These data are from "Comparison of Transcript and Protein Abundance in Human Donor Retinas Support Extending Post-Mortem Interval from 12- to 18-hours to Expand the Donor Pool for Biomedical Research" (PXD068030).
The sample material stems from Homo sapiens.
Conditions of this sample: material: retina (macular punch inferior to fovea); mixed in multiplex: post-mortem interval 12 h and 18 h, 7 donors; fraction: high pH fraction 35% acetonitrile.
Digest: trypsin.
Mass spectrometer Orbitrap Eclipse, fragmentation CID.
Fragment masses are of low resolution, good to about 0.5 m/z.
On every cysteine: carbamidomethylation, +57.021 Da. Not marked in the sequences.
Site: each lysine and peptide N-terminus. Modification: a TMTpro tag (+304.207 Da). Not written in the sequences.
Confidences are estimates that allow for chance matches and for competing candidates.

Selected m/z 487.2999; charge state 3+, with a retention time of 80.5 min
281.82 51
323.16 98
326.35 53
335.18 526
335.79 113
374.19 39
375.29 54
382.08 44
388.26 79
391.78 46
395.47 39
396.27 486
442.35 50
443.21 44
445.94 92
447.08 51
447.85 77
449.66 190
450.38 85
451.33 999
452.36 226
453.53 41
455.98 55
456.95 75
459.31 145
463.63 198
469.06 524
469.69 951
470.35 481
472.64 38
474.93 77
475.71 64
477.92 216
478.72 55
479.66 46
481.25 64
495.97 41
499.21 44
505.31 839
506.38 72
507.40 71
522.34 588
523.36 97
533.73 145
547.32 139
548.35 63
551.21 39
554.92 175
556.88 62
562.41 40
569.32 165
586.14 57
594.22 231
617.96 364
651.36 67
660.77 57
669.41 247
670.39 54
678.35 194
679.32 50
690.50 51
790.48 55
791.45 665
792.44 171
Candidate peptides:
* LEMIFAK | 0.98
Mass error: +0.9 ppm | Protein: Isoform 3 of CLIP-associating protein 2 (CLASP2, O75122-3) | Organism: Homo sapiens
Identified fragments: 335.18 [y3^2]; 391.78 [y4^2]; 396.27 [b4^2]; 451.33 [y1]; 452.36 [y1 13C]; 469.69 [b5^2]; 505.31 [b6^2]; 522.34 [y2]; 523.36 [y2 13C]; 547.32 [b2]; 548.35 [b2 13C]; 651.36 [y3-H2O]; 669.41 [y3]; 670.39 [y3 13C]; 678.35 [b3]; 679.32 [b3 13C]; 791.45 [b4]; 792.44 [b4 13C]